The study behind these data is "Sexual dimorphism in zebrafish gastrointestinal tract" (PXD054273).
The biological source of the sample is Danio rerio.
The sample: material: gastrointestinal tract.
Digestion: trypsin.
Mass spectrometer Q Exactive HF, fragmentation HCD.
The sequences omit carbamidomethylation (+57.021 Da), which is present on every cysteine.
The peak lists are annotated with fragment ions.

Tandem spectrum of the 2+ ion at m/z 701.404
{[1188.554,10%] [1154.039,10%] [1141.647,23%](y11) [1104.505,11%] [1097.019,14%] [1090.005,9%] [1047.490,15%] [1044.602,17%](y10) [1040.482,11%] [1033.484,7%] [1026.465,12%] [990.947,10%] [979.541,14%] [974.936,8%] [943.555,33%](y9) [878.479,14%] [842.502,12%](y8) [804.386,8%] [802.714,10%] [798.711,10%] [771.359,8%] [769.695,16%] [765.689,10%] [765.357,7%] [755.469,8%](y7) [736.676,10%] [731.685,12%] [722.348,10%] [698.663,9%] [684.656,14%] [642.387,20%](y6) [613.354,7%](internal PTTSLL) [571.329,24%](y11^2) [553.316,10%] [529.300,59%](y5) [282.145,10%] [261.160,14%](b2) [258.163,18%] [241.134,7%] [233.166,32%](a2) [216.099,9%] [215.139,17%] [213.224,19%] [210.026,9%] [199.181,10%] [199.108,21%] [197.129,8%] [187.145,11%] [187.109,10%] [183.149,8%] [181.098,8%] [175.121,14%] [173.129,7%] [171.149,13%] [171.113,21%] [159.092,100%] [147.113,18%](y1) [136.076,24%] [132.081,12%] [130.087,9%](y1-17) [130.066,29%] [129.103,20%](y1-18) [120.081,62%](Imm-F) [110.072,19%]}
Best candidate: LFPTTSLLPGVEK (prob. 99%)
Modified residues: none
Formula: C66H108N14O19
Matched intensity: 34%
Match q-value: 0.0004
Measured neutral mass: 1400.793 Da